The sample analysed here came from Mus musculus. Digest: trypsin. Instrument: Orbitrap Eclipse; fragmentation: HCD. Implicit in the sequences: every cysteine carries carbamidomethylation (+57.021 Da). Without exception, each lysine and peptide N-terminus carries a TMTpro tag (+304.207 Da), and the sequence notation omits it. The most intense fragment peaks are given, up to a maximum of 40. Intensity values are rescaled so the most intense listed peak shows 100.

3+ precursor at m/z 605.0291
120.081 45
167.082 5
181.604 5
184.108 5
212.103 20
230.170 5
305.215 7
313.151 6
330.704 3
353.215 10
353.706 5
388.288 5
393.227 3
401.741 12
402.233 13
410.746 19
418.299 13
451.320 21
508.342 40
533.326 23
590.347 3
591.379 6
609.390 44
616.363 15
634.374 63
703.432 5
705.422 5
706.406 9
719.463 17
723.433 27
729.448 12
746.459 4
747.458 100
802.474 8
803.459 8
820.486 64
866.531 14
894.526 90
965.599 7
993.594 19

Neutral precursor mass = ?
Subtract 1.00728 from the m/z and multiply the result by 3: 1812.065 Da.

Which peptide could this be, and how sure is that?
#1 LDTIFVPNTGK - 99%

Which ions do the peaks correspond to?
451.320 = y1 | 508.342 = y2 | 609.390 = y3 | 723.433 = y4 | 820.486 = y5 | 410.746 = y5++ | 418.299 = b1 | 533.326 = b2 | 634.374 = b3 | 747.458 = b4 | 894.526 = b5 | 993.594 = b6 | 591.379 = y3-H2O | 705.422 = y4-H2O | 706.406 = y4-NH3 | 353.215 = y4-H2O++ | 353.706 = y4-NH3++ | 802.474 = y5-H2O | 803.459 = y5-NH3 | 401.741 = y5-H2O++ | 402.233 = y5-NH3++ | 616.363 = b3-H2O | 729.448 = b4-H2O | 719.463 = a4 | 866.531 = a5 | 965.599 = a6 | 184.108 = internal-PN-CO | 212.103 = internal-PN | 313.151 = internal-PNT | 120.081 = F immonium | 305.215 = whole tag

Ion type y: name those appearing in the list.
y1, y2, y3, y4 and y5.